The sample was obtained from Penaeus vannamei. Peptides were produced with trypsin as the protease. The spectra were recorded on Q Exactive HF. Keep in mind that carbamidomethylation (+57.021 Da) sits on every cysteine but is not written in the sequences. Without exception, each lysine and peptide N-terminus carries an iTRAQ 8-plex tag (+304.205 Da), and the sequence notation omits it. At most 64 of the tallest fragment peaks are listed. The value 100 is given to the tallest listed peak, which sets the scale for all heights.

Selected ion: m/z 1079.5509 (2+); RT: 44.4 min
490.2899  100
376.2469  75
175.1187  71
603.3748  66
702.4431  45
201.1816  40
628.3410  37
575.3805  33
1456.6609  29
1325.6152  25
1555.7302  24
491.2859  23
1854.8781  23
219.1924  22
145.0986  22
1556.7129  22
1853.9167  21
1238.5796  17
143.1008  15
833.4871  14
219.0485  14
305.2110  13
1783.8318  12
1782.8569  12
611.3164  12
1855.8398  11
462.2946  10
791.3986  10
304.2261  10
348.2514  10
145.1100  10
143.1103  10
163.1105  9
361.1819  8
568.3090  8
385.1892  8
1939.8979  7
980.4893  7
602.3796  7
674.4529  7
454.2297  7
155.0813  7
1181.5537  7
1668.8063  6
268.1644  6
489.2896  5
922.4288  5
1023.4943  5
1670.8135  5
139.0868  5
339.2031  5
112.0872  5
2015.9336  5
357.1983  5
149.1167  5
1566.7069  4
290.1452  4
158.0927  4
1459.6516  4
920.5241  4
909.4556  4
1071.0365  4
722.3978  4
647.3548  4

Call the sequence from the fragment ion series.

The precursor m/z of 1079.5509 at charge 2+ translates to a neutral mass of 2157.087 Da.

y ions in order from the C-terminus, measured from water plus a proton (19.018):
y1 175.1187: +156.1009 = R
y2 290.1452: +115.0265 = D
y3 361.1819: +71.0367 = A
y ion 628.3410: +267.1591 = a gap, left open
y ion 791.3986: +163.0576 = Y
y ion 922.4288: +131.0302 = M
y ion 1023.4943: +101.0655 = T
y ion 1181.5537: +158.0594 = tentatively A + S, or G + T, order unknown
y ion 1238.5796: +57.0259 = G
y ion 1325.6152: +87.0356 = S
y ion 1456.6609: +131.0457 = M
y ion 1555.7302: +99.0693 = V
y ion 1668.8063: +113.0761 = L/I
y ion 1782.8569: +114.0506 = N
Interval from the last y ion to the full peptide (MH+): 375.24 = A with the terminal +304.21

With a proton (1.007) as the starting point, the b ladder from the N-terminus reads:
b1 376.2469: +375.2396 = A with the terminal +304.21
b2 490.2899: +114.0430 = N
b3 603.3748: +113.0849 = L/I
b4 702.4431: +99.0683 = V
b5 833.4871: +131.0440 = M
b6 920.5241: +87.0370 = S

Reading, N- to C-terminus: ANLVMSG[gap 158.0594]TMY[gap 267.1591]ADR (unresolved stretches are given as masses). L stands for leucine or isoleucine, which have the same mass.

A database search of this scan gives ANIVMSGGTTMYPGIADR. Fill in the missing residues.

Gap 158.0594 -> GT (158.069)
Gap 267.1591 -> PGI (267.158)
The peptide's calculated mass is 2157.087 Da.

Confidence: 99%
Peak assignments: 112.0872 is Imm-R-NH3, 155.0813 is int. PG, 158.0927 is y1-NH3, 175.1187 is y1, 268.1644 is int. PGI, 290.1452 is y2, 305.2110 is whole tag, 339.2031 is int. PGIA, 348.2514 is a1, 361.1819 is y3, 376.2469 is b1, 454.2297 is int. PGIAD, 462.2946 is a2, 490.2899 is b2, 575.3805 is a3, 603.3748 is b3, 611.3164 is y6-NH3, 628.3410 is y6, 674.4529 is a4, 702.4431 is b4, 791.3986 is y7, 833.4871 is b5, 920.5241 is b6, 922.4288 is y8, 1023.4943 is y9, 1071.0365 is parent-NH3++, 1181.5537 is y11, 1238.5796 is y12, 1325.6152 is y13, 1456.6609 is y14, 1555.7302 is y15, 1668.8063 is y16, 1782.8569 is y17